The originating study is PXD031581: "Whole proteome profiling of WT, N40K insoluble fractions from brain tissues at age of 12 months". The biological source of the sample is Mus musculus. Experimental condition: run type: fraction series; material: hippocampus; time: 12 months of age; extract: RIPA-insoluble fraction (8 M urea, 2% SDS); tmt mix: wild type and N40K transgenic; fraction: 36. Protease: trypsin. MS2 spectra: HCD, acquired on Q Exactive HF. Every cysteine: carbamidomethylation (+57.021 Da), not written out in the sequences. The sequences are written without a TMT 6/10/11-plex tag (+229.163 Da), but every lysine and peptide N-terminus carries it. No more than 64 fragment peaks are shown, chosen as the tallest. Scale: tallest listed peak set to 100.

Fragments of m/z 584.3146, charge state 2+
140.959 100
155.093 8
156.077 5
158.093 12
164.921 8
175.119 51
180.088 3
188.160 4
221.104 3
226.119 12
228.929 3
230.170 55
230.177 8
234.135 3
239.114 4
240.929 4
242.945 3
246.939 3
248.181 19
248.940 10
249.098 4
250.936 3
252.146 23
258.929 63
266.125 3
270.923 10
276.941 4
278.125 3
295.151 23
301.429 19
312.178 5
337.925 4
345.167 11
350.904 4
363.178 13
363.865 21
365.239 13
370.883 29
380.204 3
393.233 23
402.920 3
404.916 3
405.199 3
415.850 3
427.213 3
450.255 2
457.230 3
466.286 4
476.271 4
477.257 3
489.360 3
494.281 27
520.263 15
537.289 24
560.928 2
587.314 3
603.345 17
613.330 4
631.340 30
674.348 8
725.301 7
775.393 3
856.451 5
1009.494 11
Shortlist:
1) YTHPQHR (very high)
Modified residues: only the fixed ones; Chemical formula: C49[13C]4H79N16[15N]O13; Theoretical neutral mass: 1166.6148 Da; Precursor mass error: -0.1 ppm; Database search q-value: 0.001; Protein's organism: Mus musculus; Observed mass: 1166.615 Da; Residues whose order the peaks leave open: P4-Q5
Annotation: y1-NH3 at 158.093; y1 at 175.119; tag ion at 230.170; y2-NH3 at 295.151; y2 at 312.178; internal HPQ at 363.178; a1 at 365.239; b1 at 393.233; a2 at 466.286; b2-H2O at 476.271; b2 at 494.281; y4-NH3 at 520.263; y4 at 537.289; a3 at 603.345; b3-H2O at 613.330; b3 at 631.340; y5 at 674.348; y6 at 775.393; b5 at 856.451